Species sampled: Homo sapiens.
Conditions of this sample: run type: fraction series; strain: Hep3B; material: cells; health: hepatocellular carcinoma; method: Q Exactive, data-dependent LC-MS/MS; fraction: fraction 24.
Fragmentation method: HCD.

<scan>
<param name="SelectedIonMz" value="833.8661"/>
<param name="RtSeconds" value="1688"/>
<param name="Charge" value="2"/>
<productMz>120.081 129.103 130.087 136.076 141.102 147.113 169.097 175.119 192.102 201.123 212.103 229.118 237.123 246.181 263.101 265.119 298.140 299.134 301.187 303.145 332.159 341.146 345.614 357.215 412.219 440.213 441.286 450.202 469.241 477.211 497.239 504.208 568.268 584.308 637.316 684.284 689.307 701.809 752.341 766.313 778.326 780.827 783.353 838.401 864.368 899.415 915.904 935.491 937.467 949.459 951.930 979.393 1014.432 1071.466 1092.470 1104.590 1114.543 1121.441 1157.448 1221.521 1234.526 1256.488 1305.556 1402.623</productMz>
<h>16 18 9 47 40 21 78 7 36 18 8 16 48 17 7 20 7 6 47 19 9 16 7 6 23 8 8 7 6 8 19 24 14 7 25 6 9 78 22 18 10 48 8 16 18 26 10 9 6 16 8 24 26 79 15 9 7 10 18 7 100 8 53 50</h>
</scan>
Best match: YTPAYGDFDFDEVK
Reliability: secure
Monoisotopic mass: 1665.7199 Da
Error: -1.3 ppm
Protein match: Myogenesis-regulating glycosidase (MYORG, Q6NSJ0)
Location: 356-369
Organism: Homo sapiens
Stretches of unproven order: Y1-T2, F10-E12
Interpreted peaks: y1 = 147.11; y2 = 246.18; y5 = 637.32; y6 = 752.34; y7 = 899.42; y7++ = 450.20; y8 = 1014.43; y9 = 1071.47; y10 = 1234.53; y11 = 1305.56; y12 = 1402.62; y12++ = 701.81; b2 = 265.12; y1-H2O = 129.10; y1-NH3 = 130.09; y3-H2O = 357.22; a2 = 237.12; int(PA-CO) = 141.10; int(PA) = 169.10; int(EV-CO) = 201.12; int(EV) = 229.12; int(DF) = 263.10; int(PAY) = 332.16; int(PAYGD) = 504.21; immonium F = 120.08; immonium Y = 136.08